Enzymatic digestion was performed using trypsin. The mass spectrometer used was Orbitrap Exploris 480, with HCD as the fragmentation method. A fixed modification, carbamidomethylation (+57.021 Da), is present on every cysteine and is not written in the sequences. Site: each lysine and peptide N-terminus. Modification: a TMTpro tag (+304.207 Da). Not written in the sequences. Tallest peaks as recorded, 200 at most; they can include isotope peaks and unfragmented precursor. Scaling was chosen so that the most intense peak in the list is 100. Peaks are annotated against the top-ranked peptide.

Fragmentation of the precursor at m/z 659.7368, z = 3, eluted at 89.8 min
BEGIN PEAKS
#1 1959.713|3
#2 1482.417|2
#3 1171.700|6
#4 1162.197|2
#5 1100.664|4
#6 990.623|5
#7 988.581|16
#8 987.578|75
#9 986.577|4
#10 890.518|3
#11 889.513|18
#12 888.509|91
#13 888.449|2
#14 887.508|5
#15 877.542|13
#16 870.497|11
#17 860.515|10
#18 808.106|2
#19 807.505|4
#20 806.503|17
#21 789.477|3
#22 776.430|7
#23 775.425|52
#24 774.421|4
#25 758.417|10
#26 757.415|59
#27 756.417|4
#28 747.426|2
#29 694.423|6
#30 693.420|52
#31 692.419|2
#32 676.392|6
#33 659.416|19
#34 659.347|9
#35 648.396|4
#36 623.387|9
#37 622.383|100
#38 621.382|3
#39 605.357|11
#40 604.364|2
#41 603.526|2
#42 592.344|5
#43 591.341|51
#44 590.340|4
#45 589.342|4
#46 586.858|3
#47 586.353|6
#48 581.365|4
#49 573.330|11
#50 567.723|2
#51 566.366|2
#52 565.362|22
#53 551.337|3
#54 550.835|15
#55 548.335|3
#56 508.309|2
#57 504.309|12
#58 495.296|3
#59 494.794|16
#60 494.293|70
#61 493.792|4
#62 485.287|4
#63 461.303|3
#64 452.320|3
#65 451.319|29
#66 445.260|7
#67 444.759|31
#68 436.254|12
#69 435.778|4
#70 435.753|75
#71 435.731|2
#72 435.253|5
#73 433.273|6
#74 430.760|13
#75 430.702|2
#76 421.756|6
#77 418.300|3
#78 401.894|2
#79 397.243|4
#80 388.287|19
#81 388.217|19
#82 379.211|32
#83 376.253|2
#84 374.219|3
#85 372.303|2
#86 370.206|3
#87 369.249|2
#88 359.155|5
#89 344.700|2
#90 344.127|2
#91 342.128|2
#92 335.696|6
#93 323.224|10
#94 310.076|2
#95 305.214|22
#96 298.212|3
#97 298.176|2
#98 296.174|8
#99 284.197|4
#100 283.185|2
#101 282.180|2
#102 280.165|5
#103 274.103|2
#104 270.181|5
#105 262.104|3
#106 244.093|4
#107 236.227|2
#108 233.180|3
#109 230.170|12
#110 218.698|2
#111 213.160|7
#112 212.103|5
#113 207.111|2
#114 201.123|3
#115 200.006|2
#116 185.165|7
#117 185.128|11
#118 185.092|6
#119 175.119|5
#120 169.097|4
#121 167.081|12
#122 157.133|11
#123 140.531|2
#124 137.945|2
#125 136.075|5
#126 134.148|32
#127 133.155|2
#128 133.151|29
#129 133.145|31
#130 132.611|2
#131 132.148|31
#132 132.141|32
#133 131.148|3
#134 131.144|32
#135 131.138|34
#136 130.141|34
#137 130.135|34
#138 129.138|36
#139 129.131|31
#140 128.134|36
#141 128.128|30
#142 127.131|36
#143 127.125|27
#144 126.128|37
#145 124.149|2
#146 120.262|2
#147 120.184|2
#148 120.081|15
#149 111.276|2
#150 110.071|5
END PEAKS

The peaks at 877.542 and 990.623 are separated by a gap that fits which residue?
That is a gap of 113.081, so it matches leucine or isoleucine (L/I) (residue mass 113.084).

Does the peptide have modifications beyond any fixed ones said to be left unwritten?
No, nothing to report.

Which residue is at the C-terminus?
That is lysine (K).

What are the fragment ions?
- 622.383: y3
- 888.509: b6
- 987.578: b7
- 757.415: b5-H2O
- 775.425: b5
- 693.420: y4
- 591.341: b3
- 126.128: reporter
- 128.134: reporter
- 129.138: reporter
- 127.131: reporter
- 131.138: reporter
- 130.135: reporter
- 130.141: reporter
- 132.141: reporter
- 134.148: reporter
- 131.144: reporter
- 132.148: reporter
- 133.145: reporter
- 129.131: reporter
- 128.128: reporter
- 451.319: y1
- 133.151: reporter
- 127.125: reporter
- 565.362: y2
- 305.214: whole tag
- 889.513: b6 isotope
- 806.503: y5
- 988.581: b7 isotope
- 430.760: y6-NH3^2
- 877.542: y6
- 167.081: int. SP-H2O
- 504.309: b2
- 605.357: y3-NH3
- 185.128: int. IA
- 157.133: int. IA-CO
- 870.497: b6-H2O
- 573.330: b3-H2O
- 860.515: y6-NH3
- 758.417: b5-H2O isotope
- 623.387: y3 isotope
- 213.160: int. IV
- 185.165: int. IV-CO
- 776.430: b5 isotope
- 433.273: b1
- 694.423: y4 isotope
- 185.092: int. SP
- 1171.700: b9
- 676.392: y4-NH3
- 280.165: int. PSI-H2O
- 592.344: b3 isotope
- 990.623: y7
- 284.197: int. VIA
- 1100.664: b8
- 581.365: int. PSIVIA
- 397.243: int. PSIV
- 807.505: y5 isotope
- 890.518: b6 2nd isotope
- 452.320: y1 isotope
- 548.335: y2-NH3
- 789.477: y5-NH3
- 131.148: reporter
- 298.212: int. IAL
- 201.123: int. SI
- 747.426: a5
- 298.176: int. PSI
- 133.155: reporter
- 566.366: y2 isotope
- 283.185: y2^2
- 369.249: int. IALA

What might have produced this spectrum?
QASPSIVIALAGNK [secure, 99%]

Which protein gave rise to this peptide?
Ras-related protein Rab-5B (RAB5B, P61020), residues 121 to 134.

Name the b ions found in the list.
b1, b2, b3, b5, b6, b7, b8 and b9.

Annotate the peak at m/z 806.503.
The m/z 806.503 peak is y5, meaning the last 5 residues (LAGNK), charge 1+.

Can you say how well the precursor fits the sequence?
Expected m/z 659.7378; deviation -1.5 ppm.